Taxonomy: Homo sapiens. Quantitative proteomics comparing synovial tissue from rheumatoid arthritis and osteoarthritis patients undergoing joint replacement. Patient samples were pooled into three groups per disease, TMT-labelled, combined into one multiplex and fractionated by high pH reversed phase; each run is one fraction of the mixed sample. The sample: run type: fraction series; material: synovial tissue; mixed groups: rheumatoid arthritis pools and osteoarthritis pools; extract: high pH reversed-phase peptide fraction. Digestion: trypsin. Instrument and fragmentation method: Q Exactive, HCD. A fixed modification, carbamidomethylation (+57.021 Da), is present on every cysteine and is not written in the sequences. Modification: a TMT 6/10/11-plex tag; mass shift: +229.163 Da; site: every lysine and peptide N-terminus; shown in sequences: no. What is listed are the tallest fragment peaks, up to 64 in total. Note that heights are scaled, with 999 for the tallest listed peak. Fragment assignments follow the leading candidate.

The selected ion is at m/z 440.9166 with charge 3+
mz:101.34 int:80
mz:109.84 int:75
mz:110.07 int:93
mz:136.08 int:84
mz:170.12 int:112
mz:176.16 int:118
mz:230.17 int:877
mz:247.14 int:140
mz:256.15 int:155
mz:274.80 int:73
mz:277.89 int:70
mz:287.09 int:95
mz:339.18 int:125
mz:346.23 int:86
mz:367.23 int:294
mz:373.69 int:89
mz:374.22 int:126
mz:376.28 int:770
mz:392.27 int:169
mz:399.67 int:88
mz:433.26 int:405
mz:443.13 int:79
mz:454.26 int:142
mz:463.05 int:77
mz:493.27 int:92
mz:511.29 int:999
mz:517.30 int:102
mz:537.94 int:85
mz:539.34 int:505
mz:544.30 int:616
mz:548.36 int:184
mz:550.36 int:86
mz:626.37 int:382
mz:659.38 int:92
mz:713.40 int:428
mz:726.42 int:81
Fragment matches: 376.28 -> y1 | 539.34 -> y2 | 626.37 -> y3 | 713.40 -> y4 | 367.23 -> b1 | 454.26 -> b2 | 511.29 -> b3 | 256.15 -> b3++ | 493.27 -> b3-H2O | 247.14 -> b3-H2O++ | 339.18 -> b5-H2O++ | 110.07 -> immonium H | 136.08 -> immonium Y | 230.17 -> intact tag
Putative peptide: HSGPSSYK
Certainty: 99%
Chemical formula: C53[13C]8H95N13[15N]2O17
Explained intensity: 63%
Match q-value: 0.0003
Protein match: Isoform 5 of Four and a half LIM domains protein 1 (FHL1, Q13642-5)
Residues: 6-13
Species: Homo sapiens